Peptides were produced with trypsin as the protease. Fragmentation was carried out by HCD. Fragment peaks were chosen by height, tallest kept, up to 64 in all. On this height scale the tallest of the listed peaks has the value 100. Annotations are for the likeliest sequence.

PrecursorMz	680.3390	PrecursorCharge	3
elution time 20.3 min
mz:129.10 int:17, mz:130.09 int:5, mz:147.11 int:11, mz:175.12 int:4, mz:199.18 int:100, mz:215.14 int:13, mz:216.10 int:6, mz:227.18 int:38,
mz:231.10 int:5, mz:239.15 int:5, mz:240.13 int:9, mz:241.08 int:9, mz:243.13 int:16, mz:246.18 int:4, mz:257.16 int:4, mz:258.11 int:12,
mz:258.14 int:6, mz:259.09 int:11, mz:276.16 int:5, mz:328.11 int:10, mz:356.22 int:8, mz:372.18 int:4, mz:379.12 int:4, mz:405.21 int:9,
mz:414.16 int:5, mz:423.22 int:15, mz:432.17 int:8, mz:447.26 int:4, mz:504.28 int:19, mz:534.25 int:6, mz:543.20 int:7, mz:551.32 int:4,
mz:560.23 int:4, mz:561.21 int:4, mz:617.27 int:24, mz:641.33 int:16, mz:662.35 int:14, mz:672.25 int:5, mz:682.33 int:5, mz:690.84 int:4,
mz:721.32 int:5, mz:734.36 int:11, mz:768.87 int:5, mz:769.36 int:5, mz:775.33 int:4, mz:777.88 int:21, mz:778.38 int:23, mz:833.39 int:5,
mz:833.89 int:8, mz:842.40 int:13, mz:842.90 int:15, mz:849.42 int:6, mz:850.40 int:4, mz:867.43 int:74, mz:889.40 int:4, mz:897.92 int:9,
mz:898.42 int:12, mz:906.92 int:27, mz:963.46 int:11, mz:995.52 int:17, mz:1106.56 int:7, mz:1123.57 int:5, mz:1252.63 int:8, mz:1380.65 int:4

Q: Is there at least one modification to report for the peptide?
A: The answer is no.

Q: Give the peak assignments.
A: 147.11 is y1 +K, 246.18 is y2 +V, 447.26 is y4 +NS, 504.28 is y5 +G, 641.33 is y6 +H, 867.43 is y8 +PE, 995.52 is y9 +K, 1123.57 is y10 +Q, 1252.63 is y11 +E, 690.84 is y12^2+ +Q, 734.36 is y13^2+ +S, 777.88 is y14^2+ +S, 842.40 is y15^2+ +E, 906.92 is y16^2+ +E, 963.46 is y17^2+ +L, 227.18 is b2 +IL, 356.22 is b3 +E, 129.10 is y1-H2O, 130.09 is y1-NH3, 849.42 is y8-H2O, 850.40 is y8-NH3, 1106.56 is y10-NH3, 682.33 is y12-NH3^2+, 768.87 is y14-H2O^2+, 833.39 is y15-H2O^2+, 897.92 is y16-H2O^2+, 898.42 is b8-H2O, 1380.65 is b12-H2O, 199.18 is a2, 215.14 is int(LE-CO), 216.10 is int(SQ), 231.10 is int(EE-CO), 241.08 is int(EE-H2O), 243.13 is int(LE), 257.16 is int(QK), 258.11 is int(QE), 259.09 is int(EE), 372.18 is int(LEE), 432.17 is int(ESSQ), 778.38 is y14^2+ 13C, 833.89 is y15-H2O^2+ 13C, 842.90 is y15^2+ 13C

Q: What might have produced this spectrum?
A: ILEESSQEQKPEHGNSVK (0.99)

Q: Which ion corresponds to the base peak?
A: The signal at m/z 199.18 corresponds to a2, namely the first 2 residues (IL), charge 1+, minus CO.

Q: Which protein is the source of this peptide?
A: Fibrous sheath-interacting protein 2 (FSIP2, Q5CZC0), residues 6822 to 6839.

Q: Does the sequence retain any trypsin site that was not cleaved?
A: No site was missed.